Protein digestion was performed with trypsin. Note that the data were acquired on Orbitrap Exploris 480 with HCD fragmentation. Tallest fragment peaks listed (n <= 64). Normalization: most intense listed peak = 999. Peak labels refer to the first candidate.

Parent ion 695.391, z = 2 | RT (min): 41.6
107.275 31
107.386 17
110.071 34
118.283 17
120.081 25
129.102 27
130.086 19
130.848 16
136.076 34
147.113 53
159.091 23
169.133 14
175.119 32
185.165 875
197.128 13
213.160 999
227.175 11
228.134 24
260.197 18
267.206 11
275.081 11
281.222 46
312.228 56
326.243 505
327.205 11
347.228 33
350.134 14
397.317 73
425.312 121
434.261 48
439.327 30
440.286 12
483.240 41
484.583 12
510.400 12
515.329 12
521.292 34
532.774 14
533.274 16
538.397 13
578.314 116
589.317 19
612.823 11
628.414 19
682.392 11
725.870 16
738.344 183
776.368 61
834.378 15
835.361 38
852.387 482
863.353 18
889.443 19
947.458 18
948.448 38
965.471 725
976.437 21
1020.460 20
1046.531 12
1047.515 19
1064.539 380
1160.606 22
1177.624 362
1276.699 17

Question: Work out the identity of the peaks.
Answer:
| m/z | ion |
|---|---|
| 129.102 | y_1-H2O |
| 130.086 | y_1-NH3 |
| 147.113 | y_1 |
| 185.165 | a_2 |
| 213.160 | b_2 |
| 228.134 | int. LN |
| 260.197 | y_2 |
| 275.081 | int. NC(+57.02) |
| 312.228 | int. VLV |
| 326.243 | b_3 |
| 327.205 | int. VLN |
| 347.228 | y_3 |
| 397.317 | a_4 |
| 425.312 | b_4 |
| 434.261 | y_4 |
| 440.286 | int. LVLN |
| 483.240 | y_9²⁺ |
| 510.400 | a_5 |
| 521.292 | y_5 |
| 532.774 | y_10²⁺ |
| 533.274 | y_10²⁺+i |
| 538.397 | b_5 |
| 578.314 | y_6 |
| 589.317 | y_11²⁺ |
| 738.344 | y_7 |
| 834.378 | y_8-H2O |
| 835.361 | y_8-NH3 |
| 852.387 | y_8 |
| 947.458 | y_9-H2O |
| 948.448 | y_9-NH3 |
| 965.471 | y_9 |
| 1046.531 | y_10-H2O |
| 1047.515 | y_10-NH3 |
| 1064.539 | y_10 |
| 1160.606 | y_11-NH3 |
| 1177.624 | y_11 |
| 1276.699 | y_12 |

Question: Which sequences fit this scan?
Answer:
* LVLVLNC(+57.02)GSSSLK (confidence 99%)

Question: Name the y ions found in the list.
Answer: y1, y2, y3, y4, y5, y6, y7, y8, y9, y10, y11 and y12.

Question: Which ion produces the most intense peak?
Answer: m/z 213.160 is b_2: the first 2 residues (LV), charge 1+.

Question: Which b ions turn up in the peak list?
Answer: b2, b3, b4 and b5.